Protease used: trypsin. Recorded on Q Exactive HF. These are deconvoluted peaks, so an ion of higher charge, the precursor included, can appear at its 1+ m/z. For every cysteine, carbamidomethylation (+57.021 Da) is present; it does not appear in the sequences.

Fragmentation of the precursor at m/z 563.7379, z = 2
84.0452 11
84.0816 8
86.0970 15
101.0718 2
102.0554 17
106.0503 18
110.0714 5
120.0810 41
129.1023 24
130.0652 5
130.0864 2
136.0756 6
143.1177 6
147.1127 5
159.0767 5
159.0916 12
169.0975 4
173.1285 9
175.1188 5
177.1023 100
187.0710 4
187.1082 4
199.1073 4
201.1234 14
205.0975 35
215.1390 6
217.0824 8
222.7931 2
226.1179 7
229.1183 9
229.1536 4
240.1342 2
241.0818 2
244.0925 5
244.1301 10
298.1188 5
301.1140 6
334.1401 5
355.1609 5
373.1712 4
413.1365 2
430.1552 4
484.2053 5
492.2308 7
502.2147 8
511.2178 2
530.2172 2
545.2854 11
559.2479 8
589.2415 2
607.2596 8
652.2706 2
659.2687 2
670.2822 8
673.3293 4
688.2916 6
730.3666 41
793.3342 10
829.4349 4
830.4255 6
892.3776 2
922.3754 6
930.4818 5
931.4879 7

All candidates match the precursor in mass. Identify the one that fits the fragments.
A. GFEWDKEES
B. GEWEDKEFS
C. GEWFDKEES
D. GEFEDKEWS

A, sequence GFEWDKEES.

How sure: almost certain, 99%
What each peak is: {"E-H2O immonium": 84.0452, "K-NH3 immonium": 84.0816, "E immonium": 102.0554, "y_1": 106.0503, "F immonium": 120.0810, "W immonium": 159.0916, "a_2": 177.1023, "b_2": 205.0975, "y_2-H2O": 217.0824, "DK internal": 244.1301, "b_3": 334.1401, "b_6-H2O²⁺": 373.1712, "y_4": 492.2308, "b_4-H2O": 502.2147, "b_8²⁺": 511.2178, "EWDK internal": 559.2479, "y_5-H2O": 589.2415, "y_5": 607.2596, "y_6": 793.3342, "b_7": 892.3776, "y_7": 922.3754}